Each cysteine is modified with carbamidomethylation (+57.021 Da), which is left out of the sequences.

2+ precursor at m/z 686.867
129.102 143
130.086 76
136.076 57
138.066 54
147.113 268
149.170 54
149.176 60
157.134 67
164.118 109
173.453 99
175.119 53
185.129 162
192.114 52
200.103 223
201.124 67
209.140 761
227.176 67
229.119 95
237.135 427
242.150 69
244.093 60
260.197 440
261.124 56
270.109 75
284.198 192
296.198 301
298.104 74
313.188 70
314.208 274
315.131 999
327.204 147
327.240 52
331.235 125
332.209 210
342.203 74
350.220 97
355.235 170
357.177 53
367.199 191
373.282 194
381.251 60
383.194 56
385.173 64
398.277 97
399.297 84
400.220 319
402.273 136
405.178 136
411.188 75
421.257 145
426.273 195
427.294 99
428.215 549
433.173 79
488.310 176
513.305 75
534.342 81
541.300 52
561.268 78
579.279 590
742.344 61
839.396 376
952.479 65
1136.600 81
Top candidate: HVIALPYPDGYK - very high
Modified residues: none; Molecular formula: C66H97N15O17; Monoisotopic mass: 1371.7187 Da; Explained intensity: 38%; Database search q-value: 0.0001; Source protein: UDP-3-O-acyl-N-acetylglucosamine deacetylase (lpxC, D5RAK2); Location: 149-160; Taxon: Fusobacterium nucleatum
Peak assignments: 129.102 [y(1)-H2O] | 130.086 [y(1)-NH3] | 136.076 [immonium Y] | 147.113 [y(1)] | 209.140 [a(2)] | 237.135 [b(2)] | 270.109 [int PDG] | 284.198 [int VIA] | 332.209 [b(3)-H2O] | 350.220 [b(3)] | 367.199 [y(3)] | 421.257 [b(4)] | 433.173 [int YPDG] | 534.342 [b(5)] | 561.268 [y(5)-H2O] | 579.279 [y(5)] | 742.344 [y(6)] | 839.396 [y(7)] | 952.479 [y(8)] | 1136.600 [y(10)]

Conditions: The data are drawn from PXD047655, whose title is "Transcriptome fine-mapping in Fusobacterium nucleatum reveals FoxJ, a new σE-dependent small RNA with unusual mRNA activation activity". Species of origin: Fusobacterium nucleatum subsp. nucleatum ATCC 23726. Digestion of the proteins employed trypsin. Instrument and fragmentation method: Orbitrap Fusion, HCD.